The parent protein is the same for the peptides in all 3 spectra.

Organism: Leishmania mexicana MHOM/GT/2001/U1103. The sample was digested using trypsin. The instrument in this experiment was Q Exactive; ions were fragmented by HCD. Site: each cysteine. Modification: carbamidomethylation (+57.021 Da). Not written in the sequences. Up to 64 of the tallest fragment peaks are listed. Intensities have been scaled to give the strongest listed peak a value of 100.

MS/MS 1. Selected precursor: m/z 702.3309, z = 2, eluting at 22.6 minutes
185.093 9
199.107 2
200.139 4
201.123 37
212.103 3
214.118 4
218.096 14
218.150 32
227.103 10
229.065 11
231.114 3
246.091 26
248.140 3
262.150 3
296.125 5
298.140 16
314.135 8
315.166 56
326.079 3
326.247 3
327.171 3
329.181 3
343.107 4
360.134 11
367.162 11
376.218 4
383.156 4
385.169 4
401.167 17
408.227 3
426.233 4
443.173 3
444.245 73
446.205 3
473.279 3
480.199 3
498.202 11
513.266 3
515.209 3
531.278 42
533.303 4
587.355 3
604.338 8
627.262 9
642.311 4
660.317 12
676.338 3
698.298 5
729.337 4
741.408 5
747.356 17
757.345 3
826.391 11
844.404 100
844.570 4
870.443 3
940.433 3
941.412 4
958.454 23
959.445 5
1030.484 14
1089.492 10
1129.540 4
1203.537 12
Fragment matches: 185.093: internal-PS; 199.107: internal-PE-CO; 200.139: y2-H2O; 201.123: b2; 212.103: internal-NP; 214.118: internal-VN; 218.096: internal-NM-CO; 218.150: y2; 227.103: internal-PE; 246.091: internal-NM; 296.125: internal-PSE-H2O; 298.140: b3-NH3; 314.135: internal-PSE; 315.166: b3; 329.181: y3-H2O; 360.134: internal-NMN; 385.169: internal-SPEA; 401.167: internal-PSES; 426.233: y4-H2O; 444.245: y4; 446.205: b4; 513.266: y5-H2O; 531.278: y5; 627.262: internal-PSESPE; 642.311: y6-H2O; 660.317: y6; 729.337: y7-H2O; 747.356: y7; 826.391: y8-H2O; 844.404: y8; 940.433: y9-H2O; 941.412: y9-NH3; 958.454: y9; 1089.492: y10; 1203.537: y11
Call: TVNMNPSESPEAK
Probability correct: 99%

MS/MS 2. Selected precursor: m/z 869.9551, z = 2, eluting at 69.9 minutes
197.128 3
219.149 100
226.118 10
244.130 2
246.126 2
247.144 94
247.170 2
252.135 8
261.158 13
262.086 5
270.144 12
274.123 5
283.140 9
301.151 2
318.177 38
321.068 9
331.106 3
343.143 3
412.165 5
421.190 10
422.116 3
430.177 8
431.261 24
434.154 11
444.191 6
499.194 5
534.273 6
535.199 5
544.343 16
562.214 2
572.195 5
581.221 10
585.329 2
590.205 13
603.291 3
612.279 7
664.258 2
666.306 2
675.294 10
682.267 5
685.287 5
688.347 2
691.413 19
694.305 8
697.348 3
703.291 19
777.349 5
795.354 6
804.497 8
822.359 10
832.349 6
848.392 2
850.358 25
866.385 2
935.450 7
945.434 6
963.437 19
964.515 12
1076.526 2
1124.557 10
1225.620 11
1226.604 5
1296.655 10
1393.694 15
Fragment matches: 197.128: internal-VP; 219.149: a2; 244.130: y2-NH3; 246.126: internal-CI-CO; 247.144: b2; 252.135: internal-PAT-H2O; 261.158: y2; 262.086: internal-TC; 270.144: internal-PAT; 274.123: internal-CI; 301.151: y3-NH3; 318.177: y3; 321.068: internal-CC; 421.190: internal-CIF; 422.116: internal-TCC; 430.177: internal-PATC; 431.261: y4; 434.154: internal-CCI; 534.273: internal-CIFL; 535.199: internal-TCCI; 544.343: y5; 581.221: internal-CCIF; 590.205: internal-PATCC; 688.347: y12-H2O++; 691.413: y6; 697.348: y12++; 703.291: internal-PATCCI; 804.497: y7; 1124.557: y9; 1393.694: y12
Call: VFVPATCCIFLIGNK
Probability correct: 99%

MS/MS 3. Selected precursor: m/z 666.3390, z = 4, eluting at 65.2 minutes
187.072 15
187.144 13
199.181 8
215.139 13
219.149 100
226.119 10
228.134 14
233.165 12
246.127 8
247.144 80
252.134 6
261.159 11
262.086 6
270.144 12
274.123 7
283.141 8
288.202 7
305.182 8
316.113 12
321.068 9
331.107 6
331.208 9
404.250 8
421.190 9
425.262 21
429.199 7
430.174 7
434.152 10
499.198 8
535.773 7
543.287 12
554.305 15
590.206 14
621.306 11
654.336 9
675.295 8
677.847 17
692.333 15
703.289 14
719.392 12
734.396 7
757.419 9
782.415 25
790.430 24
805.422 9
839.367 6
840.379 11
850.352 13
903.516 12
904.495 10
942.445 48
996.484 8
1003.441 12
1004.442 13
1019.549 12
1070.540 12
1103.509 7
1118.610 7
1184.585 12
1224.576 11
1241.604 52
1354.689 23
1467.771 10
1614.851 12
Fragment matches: 219.149: a2; 233.165: internal-IF-CO; 246.127: internal-CI-CO; 247.144: b2; 252.134: internal-PAT-H2O; 261.159: internal-IF; 262.086: internal-TC; 270.144: internal-PAT; 274.123: internal-CI; 288.202: y2; 321.068: internal-CC; 421.190: internal-CIF; 425.262: y3; 430.174: internal-PATC; 434.152: internal-CCI; 535.773: y8++; 554.305: y4; 590.206: internal-PATCC; 621.306: y10++; 677.847: y11++; 703.289: internal-PATCCI; 734.396: y12++; 782.415: y6; 942.445: y7; 1070.540: y8; 1184.585: y9; 1224.576: y10-NH3; 1241.604: y10; 1354.689: y11; 1467.771: y12; 1614.851: y13
Call: VFVPATCCIFLIGNKCDLEHLR
Probability correct: 99%

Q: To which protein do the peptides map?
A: Small GTP-binding protein Rab11 (LMXM_10_0910, E9ANA1).

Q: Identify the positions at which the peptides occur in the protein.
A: VFVPATCCIFLIGNK (107-121), VFVPATCCIFLIGNKCDLEHLR (107-128), TVNMNPSESPEAK (190-202).

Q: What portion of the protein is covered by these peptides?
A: The peptides cover 35 of the 208 residues, i.e. 17%.